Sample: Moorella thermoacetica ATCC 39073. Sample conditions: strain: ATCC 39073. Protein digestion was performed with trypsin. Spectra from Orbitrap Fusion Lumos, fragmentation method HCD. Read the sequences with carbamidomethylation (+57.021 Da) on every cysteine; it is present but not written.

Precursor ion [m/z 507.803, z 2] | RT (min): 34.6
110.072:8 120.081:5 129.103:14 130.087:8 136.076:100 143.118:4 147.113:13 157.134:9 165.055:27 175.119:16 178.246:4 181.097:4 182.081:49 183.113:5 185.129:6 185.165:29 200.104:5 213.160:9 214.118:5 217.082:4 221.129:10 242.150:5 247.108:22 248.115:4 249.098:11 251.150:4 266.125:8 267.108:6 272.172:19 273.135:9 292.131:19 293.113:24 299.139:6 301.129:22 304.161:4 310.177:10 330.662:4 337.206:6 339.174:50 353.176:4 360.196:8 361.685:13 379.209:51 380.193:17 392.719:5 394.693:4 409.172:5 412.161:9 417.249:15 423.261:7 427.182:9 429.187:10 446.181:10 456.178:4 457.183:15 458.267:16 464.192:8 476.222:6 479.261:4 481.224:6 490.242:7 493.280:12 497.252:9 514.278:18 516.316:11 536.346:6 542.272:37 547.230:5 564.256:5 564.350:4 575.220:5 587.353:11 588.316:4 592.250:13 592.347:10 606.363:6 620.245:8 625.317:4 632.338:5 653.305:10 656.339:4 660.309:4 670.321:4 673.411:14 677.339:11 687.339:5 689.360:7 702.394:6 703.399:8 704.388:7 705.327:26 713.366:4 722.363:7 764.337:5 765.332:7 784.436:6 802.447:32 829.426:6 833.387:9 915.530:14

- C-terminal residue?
  It is lysine (K).

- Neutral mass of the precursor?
  Result 1013.591 Da; calc: (m/z − 1.00728) × 2.

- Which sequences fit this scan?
  VLEHLIYK
Est. probability: 99%
Not ruled out: none found

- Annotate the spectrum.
    147.113 y(1)+
  310.177 y(2)+
  423.261 y(3)+
  536.346 y(4)+
  673.411 y(5)+
  337.206 y(5)++
  802.447 y(6)+
  915.530 y(7)+
  458.267 y(7)++
  213.160 b(2)+
  479.261 b(4)+
  592.347 b(5)+
  129.103 y(1)-H2O+
  130.087 y(1)-NH3+
  784.436 y(6)-H2O+
  392.719 y(6)-H2O++
  185.165 a(2)+
  564.350 a(5)+
  380.193 int. LEH
  493.280 int. LEHL
  110.072 immonium H
  136.076 immonium Y

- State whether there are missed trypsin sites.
  None.

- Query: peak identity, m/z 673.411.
  The signal at m/z 673.411 corresponds to y(5)+, namely the last 5 residues (HLIYK), charge 1+.